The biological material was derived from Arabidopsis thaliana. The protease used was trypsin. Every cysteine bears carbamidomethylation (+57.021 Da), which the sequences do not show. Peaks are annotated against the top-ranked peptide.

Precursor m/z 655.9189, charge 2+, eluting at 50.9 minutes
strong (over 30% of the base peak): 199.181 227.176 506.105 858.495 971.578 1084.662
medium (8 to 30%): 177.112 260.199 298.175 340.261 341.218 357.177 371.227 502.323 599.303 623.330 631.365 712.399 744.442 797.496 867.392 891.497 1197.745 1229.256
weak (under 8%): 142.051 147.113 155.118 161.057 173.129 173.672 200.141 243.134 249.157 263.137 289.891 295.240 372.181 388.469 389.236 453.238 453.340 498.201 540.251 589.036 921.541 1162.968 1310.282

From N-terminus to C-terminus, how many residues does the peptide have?
Number of residues: 11.

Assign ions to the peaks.
147.11 y1 +K
260.20 y2 +L
389.24 y3 +E
502.32 y4 +L
631.37 y5 +E
744.44 y6 +I
858.50 y7 +N
971.58 y8 +L
1084.66 y9 +L
1197.75 y10 +L
227.18 b2 +IL
340.26 b3 +L
453.34 b4 +L
371.23 y3-H2O
199.18 a2
243.13 IE internal
341.22 LLN internal
357.18 NIE internal

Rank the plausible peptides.
ILLLNIELELK
Conf.: 0.99

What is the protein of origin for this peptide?
T-complex protein 1 subunit eta (CCT7, Q9SF16), residues 240 to 250.

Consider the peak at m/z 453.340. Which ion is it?
m/z 453.340 is assigned as b4, that is, the first 4 residues (ILLL), charge 1+.

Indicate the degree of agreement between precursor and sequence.
Error in ppm: +0.9 (calculated m/z 655.9183).